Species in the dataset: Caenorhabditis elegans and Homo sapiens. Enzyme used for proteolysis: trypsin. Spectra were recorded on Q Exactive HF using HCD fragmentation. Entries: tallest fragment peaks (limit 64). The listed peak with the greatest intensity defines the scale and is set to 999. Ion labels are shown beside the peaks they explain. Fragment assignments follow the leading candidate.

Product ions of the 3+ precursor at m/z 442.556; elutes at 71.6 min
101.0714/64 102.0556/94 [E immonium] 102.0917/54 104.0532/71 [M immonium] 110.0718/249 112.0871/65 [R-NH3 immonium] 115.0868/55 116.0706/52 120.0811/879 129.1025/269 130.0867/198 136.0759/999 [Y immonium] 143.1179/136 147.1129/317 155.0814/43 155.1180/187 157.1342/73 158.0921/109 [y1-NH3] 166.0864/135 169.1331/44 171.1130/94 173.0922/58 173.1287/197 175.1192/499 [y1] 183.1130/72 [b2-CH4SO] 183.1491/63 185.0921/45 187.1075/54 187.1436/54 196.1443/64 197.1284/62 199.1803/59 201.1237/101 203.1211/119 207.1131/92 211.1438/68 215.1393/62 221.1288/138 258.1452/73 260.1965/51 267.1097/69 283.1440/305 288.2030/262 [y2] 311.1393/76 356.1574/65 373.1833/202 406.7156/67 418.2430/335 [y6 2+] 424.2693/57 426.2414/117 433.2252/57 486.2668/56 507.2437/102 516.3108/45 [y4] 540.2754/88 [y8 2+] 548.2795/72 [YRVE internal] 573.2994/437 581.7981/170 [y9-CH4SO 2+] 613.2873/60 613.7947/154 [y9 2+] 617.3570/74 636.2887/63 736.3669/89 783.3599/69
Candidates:
* VM(+15.99)EDYRVEIR 0.99
Modifications: oxidation on M2 | Chemical formula: C56H92N16O19S | Calculated mass: 1324.6445 Da | Explained intensity: 33% | Backbone bonds with an ion: 6 of 9 | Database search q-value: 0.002 | Source protein: K Homology domain-containing protein (vgln-1, Q17832) | Protein positions: 1103-1112 | Species: Caenorhabditis elegans | Measured neutral mass: 1324.646 Da | Order not shown by the fragments: E3-D4, Y5-R6, V7-E8